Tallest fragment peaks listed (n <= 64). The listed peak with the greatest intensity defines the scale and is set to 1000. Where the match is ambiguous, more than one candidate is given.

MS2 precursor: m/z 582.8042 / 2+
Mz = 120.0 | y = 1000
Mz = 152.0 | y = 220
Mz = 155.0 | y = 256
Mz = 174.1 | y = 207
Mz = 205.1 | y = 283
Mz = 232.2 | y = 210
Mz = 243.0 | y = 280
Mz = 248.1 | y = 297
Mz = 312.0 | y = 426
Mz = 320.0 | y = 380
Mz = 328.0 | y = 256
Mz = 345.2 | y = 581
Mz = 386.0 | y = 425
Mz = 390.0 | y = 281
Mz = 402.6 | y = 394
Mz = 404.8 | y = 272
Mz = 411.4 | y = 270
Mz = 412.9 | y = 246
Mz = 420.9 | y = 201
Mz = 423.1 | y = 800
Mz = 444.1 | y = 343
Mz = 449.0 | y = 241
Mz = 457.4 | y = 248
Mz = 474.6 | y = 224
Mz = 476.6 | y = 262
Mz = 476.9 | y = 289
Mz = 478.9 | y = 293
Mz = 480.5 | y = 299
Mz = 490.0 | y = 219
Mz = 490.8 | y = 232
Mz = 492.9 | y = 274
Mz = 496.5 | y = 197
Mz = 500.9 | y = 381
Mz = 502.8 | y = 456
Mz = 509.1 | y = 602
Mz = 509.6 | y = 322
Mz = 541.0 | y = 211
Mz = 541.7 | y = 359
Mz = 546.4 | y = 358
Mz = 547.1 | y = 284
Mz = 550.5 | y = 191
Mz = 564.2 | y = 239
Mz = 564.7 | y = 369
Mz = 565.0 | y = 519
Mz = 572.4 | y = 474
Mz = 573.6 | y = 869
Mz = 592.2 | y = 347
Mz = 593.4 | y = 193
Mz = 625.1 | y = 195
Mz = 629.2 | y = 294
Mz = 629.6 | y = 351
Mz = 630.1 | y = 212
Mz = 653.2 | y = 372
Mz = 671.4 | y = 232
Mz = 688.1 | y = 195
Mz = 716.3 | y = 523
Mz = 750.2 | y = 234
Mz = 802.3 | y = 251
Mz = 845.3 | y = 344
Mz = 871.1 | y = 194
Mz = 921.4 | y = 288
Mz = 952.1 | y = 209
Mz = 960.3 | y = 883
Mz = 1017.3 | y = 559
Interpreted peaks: [(232.2, "y2"), (345.2, "y3"), (444.1, "y4"), (572.4, "y5"), (629.6, "y6"), (716.3, "y7"), (845.3, "y8"), (423.1, "y8²⁺"), (960.3, "y9"), (480.5, "y9²⁺"), (1017.3, "y10"), (509.1, "y10²⁺"), (205.1, "b2"), (320.0, "b3"), (449.0, "b4"), (328.0, "y3-NH3"), (802.3, "b8-H2O"), (420.9, "a4"), (573.6, "parent-H2O²⁺")]
Suggested sequence: FGDESGKVIGR
Estimated confidence: confident, 99%
PTMs: none
Theoretical neutral mass: 1163.5935 Da
Intensity explained: 39%
From protein: DNA-directed RNA polymerase subunit alpha (rpoA, Q0K645)
Organism: Cupriavidus necator
Precursor neutral mass: 1163.594 Da
Order not fixed by the main ion series: G10-R11

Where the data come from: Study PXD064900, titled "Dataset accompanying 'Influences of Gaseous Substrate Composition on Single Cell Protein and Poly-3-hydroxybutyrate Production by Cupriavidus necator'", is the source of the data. Derived from Cupriavidus necator H16. Cleavage enzyme: trypsin. MS/MS acquired on Orbitrap Fusion Lumos. Low-resolution MS/MS; allow 0.5 m/z on fragment masses.